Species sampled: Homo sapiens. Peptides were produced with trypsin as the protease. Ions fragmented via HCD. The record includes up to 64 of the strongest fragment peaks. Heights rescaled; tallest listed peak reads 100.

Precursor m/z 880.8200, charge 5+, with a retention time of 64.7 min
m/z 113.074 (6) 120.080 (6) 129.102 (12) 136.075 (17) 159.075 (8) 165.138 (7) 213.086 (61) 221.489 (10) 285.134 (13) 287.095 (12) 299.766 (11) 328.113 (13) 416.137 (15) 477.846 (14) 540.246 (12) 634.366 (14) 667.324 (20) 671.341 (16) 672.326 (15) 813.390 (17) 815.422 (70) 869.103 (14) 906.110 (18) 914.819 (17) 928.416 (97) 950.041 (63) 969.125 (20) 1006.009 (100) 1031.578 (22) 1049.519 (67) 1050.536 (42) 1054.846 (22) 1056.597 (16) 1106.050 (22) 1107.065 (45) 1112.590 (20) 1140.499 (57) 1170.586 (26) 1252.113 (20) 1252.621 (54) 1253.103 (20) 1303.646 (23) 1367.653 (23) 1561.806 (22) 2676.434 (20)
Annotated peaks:
- 815.422: y7
- 1056.597: y9 +LK
- 1006.009: y17++
- 1049.519: y18++ +S
- 1106.050: y19++ +L
- 1170.586: y20++ +E
- 1252.113: y21++ +Y
- 285.134: b2 +FH
- 813.390: b7
- 928.416: b8 +D
- 1140.499: b10 +PD
- 129.102: y1-H2O
- 667.324: b6-H2O
- 159.075: internal-SA
- 213.086: internal-DP
- 328.113: internal-DPD
- 120.080: Imm-F
- 136.075: Imm-Y
- 1252.621: y21++ isotope
Leading candidate: FHIESAQDPDVGAN[Deamidated]SVQTYELSPSEHFELDLKPLQENSK, 50% or FHIESAQDPDVGANSVQ[Deamidated]TYELSPSEHFELDLKPLQENSK, 30% or FHIESAQDPDVGANSVQTYELSPSEHFELDLKPLQENSK via the M+1 peak, 5%
From protein: Protocadherin alpha-C2 (PCDHAC2, Q9Y5I4)
Residues: 167-205
Protein's organism: Homo sapiens